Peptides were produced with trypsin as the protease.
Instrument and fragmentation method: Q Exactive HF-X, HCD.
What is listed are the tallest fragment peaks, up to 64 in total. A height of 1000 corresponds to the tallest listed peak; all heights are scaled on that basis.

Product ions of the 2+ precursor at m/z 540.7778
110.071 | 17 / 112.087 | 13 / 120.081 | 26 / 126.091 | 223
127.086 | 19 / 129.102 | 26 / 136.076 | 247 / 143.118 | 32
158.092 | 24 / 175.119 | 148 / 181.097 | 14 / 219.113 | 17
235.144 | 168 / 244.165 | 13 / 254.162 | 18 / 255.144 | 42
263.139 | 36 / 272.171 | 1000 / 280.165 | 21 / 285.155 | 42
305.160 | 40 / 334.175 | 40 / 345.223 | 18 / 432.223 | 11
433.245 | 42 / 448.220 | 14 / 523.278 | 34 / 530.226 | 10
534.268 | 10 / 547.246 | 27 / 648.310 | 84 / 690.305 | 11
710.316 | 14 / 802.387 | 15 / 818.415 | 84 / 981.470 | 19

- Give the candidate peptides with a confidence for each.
  VYK(ac)NFDPR
Est. probability: 99%

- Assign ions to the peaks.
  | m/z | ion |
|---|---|
| 112.09 | immonium R-NH3 |
| 120.08 | immonium F |
| 126.09 | immonium K(ac)-NH3 |
| 136.08 | immonium Y |
| 143.12 | immonium K(ac) |
| 158.09 | y1-NH3 |
| 175.12 | y1 |
| 235.14 | a2 |
| 254.16 | y2-H2O |
| 255.14 | y2-NH3 |
| 263.14 | b2 |
| 272.17 | y2 |
| 285.16 | internal-K(ac)N |
| 334.18 | internal-YK(ac) |
| 432.22 | internal-K(ac)NF |
| 433.25 | b3 |
| 448.22 | internal-YK(ac)N |
| 534.27 | y4 |
| 547.25 | internal-K(ac)NFD |
| 648.31 | y5 |
| 818.42 | y6 |
| 981.47 | y7 |

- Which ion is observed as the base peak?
  What appears at m/z 272.171 is y2, namely the last 2 residues (PR), charge 1+.

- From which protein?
  Citrate synthase (citA, Q9R339), residues 309 to 316.